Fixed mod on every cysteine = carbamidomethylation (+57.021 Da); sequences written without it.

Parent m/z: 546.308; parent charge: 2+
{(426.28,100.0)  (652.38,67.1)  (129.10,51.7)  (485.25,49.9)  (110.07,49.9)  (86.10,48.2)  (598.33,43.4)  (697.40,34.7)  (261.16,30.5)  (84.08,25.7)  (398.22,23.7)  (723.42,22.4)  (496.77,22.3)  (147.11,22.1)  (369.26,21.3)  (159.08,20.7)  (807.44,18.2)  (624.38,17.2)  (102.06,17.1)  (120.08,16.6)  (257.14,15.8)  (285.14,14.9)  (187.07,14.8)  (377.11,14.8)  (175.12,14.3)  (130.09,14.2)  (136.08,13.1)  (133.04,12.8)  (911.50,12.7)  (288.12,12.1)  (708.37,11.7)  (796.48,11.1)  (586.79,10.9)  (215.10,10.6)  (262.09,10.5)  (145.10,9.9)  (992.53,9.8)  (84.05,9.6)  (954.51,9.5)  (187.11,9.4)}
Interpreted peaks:
147.11: y1 +K
992.53: y9
496.77: y9²⁺
215.10: b2 +VD
129.10: y1-H2O
130.09: y1-NH3
187.11: a2
84.08: imm K-NH3
86.10: imm L/I
120.08: imm F
Possible sequences:
- VDDFKVIGAK (0.90)
Modifications: none
Formula: C50H82N12O15
Share of listed intensity explained: 24%
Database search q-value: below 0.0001
From protein: PsbP C-terminal domain-containing protein (Esi_0038_0085, D8LLZ3)
Residues: 167-176
Taxon: Ectocarpus siliculosus
Precursor neutral mass: 1090.601 Da
Probable second peptide in the scan: RIVGPEATGETCDVVISHGGK, 4+, precursor 546.28. Ions: y3 261.16, b3 369.26, y4 398.22, b4 426.28, y5 485.25, y6 598.33, b6 652.38, y7 697.40, b7 723.42, y9 911.50

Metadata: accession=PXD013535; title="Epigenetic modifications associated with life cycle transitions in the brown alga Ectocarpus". Source organism: Ectocarpus siliculosus. Conditions of this sample: strain: Ec32; material: histones from isolated nuclei; extract: acid-extracted histones, SDS-PAGE gel band, protease digest. The protease here was trypsin. Data were collected with HCD fragmentation on Q Exactive HF-X.